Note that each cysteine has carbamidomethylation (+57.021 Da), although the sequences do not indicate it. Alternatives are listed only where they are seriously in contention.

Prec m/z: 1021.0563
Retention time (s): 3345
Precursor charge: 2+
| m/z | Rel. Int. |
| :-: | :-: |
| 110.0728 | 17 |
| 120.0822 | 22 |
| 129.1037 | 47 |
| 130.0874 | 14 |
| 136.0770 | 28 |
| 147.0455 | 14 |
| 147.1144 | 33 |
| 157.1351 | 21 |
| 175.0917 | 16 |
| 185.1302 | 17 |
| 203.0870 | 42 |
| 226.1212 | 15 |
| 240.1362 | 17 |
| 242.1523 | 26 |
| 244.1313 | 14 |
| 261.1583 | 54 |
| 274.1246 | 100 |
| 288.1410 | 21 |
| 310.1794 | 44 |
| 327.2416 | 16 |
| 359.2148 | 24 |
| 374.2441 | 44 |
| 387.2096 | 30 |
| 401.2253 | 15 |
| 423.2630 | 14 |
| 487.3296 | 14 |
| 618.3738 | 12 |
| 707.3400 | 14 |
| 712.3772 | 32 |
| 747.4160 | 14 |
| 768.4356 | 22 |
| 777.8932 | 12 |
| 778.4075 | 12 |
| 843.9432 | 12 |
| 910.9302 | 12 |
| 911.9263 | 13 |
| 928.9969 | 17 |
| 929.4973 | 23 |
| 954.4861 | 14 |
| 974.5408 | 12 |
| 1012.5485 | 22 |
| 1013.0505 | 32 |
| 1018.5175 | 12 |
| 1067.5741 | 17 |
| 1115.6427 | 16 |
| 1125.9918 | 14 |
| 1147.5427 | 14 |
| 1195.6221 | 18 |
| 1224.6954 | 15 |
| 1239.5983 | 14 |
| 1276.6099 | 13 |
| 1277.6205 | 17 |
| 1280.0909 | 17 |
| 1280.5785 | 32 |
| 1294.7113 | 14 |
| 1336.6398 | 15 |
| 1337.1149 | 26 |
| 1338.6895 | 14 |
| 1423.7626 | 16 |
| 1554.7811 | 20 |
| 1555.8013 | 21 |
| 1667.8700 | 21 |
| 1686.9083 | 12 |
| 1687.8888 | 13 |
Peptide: AIGISNFNHLQVEMILNK (0.99)
Modifications: none; Formula: C91H149N25O26S; Calculated monoisotopic mass: 2040.0826 Da; Precursor error: +7.5 ppm; From protein: Aldo-keto reductase family 1 member B1 (AKR1B1, P15121); Residues: 156-173; Observed mass: 2040.098 Da; Residues whose order the peaks leave open: A1-I2, S5-N8
Matched peaks: 147.1144 y1, 261.1583 y2, 374.2441 y3, 487.3296 y4, 618.3738 y5, 747.4160 y6, 974.5408 y8, 1224.6954 y10, 843.9432 y14^2+, 928.9969 y16^2+, 185.1302 b2, 242.1523 b3, 954.4861 b9, 1067.5741 b10, 1195.6221 b11, 1294.7113 b12, 1423.7626 b13, 712.3772 b13^2+, 1554.7811 b14, 777.8932 b14^2+, 1667.8700 b15, 129.1037 y1-18, 130.0874 y1-17, 244.1313 y2-17, 157.1351 a2, 1012.5485 precursor-17^2+, 110.0728 H immonium, 120.0822 F immonium, 929.4973 y16^2+ 13C, 1013.0505 precursor-17^2+ 13C

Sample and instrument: The biological source of the sample is Homo sapiens. Protein digestion was performed with trypsin. Fragmentation type: HCD.